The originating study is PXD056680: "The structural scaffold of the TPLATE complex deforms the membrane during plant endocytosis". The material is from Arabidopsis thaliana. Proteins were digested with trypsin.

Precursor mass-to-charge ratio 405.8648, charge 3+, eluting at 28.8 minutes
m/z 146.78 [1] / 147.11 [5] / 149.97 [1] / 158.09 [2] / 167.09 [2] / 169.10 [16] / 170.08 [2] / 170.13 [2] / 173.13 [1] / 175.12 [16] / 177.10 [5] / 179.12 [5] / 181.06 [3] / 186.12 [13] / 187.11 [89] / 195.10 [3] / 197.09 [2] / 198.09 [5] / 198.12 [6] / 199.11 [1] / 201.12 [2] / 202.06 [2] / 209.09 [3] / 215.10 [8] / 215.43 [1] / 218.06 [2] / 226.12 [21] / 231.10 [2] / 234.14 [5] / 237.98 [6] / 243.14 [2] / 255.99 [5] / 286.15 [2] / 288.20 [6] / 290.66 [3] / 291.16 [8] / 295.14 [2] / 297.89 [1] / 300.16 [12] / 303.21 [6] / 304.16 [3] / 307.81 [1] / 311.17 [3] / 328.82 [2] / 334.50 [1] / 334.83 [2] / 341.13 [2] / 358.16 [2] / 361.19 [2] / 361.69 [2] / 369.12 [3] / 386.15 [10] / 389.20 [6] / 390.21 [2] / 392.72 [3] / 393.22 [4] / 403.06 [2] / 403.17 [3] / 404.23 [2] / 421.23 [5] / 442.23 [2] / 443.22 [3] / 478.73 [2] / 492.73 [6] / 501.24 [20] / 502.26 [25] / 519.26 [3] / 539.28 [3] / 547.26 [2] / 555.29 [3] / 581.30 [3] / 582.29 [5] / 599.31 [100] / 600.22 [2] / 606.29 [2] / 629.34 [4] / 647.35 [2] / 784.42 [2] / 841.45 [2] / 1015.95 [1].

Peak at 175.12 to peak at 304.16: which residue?
The residue mass of glutamate (E) is 129.04, which matches the gap of 129.04.

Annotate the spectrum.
{"y1": 175.12, "y2": 304.16, "y4": 502.26, "y5": 599.31, "y5 2+": 300.16, "y6 2+": 392.72, "y7": 841.45, "y7 2+": 421.23, "y8 2+": 501.24, "y8 3+": 334.50, "b2": 215.10, "y1-NH3": 158.09, "y2-H2O": 286.15, "y5-H2O": 581.30, "y5-NH3": 582.29, "y5-H2O 2+": 291.16, "y8-NH3 2+": 492.73, "b2-H2O": 197.09, "a2": 187.11, "PT internal": 199.11, "C(+57.02)G internal": 218.06, "TE internal": 231.10, "GK(+57.02) internal": 243.14, "C(+57.02)GK(+57.02) internal": 403.17}

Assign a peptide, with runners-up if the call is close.
DVC(+57.02)GK(+57.02)PPTER (90%)